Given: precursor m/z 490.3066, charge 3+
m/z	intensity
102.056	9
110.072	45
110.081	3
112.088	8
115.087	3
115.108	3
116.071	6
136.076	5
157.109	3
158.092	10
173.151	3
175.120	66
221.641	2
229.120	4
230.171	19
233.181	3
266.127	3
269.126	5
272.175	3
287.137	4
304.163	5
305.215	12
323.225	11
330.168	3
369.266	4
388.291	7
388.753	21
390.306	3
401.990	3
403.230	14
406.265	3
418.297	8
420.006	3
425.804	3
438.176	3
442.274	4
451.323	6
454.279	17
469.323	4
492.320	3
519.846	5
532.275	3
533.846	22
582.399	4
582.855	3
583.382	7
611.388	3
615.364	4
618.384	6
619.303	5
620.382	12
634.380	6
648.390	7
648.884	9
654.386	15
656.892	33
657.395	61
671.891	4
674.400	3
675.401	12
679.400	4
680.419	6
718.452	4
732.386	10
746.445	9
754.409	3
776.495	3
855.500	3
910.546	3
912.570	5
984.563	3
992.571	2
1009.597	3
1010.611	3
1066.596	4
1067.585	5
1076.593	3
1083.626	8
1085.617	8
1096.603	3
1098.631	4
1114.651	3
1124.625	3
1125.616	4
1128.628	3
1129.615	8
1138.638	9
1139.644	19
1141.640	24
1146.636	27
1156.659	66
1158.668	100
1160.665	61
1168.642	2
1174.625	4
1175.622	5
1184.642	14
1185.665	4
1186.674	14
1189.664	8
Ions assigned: {"175.120": "y1", "304.163": "y2", "403.230": "y3", "532.275": "y4", "619.303": "y5", "732.386": "y6", "369.266": "b1^2", "425.804": "b2^2", "469.323": "b3^2", "533.846": "b4^2", "583.382": "b5^2", "157.109": "y1-H2O", "158.092": "y1-NH3", "287.137": "y2-NH3", "102.056": "imm. E", "112.088": "imm. R-NH3", "305.215": "whole tag"}
Rank 1: (+304.21)-K(+304.21)LSEVER (prob. 99%)
Modified residues: a TMTpro tag on the N-terminus and a TMTpro tag on K1 | Formula: C52[13C]14H115N13[15N]4O19 | Mass error: +5.0 ppm | Protein: Sarcolemmal membrane-associated protein (Slmap, Q3URD3)

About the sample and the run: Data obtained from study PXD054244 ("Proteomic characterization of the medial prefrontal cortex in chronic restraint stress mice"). Derived from Mus musculus. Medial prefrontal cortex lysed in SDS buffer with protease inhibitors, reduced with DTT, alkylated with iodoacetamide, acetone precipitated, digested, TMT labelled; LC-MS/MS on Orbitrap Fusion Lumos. The sample: material: medial prefrontal cortex. The sample was digested using trypsin. Run on Orbitrap Fusion Lumos.